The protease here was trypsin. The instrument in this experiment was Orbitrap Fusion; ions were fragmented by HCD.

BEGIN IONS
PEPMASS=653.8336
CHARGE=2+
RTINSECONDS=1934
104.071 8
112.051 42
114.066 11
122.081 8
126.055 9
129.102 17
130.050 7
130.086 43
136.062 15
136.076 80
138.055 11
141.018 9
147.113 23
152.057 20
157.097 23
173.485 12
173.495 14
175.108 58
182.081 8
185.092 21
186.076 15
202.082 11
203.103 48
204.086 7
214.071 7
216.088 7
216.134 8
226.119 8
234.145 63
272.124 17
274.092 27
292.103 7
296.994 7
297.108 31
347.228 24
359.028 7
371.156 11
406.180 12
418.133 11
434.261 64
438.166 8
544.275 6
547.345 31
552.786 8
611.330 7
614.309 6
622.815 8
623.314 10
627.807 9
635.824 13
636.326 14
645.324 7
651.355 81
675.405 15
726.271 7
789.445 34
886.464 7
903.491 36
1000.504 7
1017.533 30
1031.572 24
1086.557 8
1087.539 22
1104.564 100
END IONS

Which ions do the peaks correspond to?
147.113 is y1; 234.145 is y2; 347.228 is y3; 434.261 is y4; 547.345 is y5; 675.405 is y6; 789.445 is y7; 903.491 is y8; 1017.533 is y9; 1104.564 is y10; 552.786 is y10 2+; 203.103 is b2; 129.102 is y1-H2O; 130.086 is y1-NH3; 216.134 is y2-H2O; 886.464 is y8-NH3; 1000.504 is y9-NH3; 1086.557 is y10-H2O; 1087.539 is y10-NH3; 544.275 is y10-NH3 2+; 185.092 is b2-H2O; 272.124 is b3-H2O; 175.108 is a2; 645.324 is precursor-NH3 2+; 202.082 is int. SN

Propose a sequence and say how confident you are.
* TTSNNNQLSLSK	99%

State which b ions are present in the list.
b2.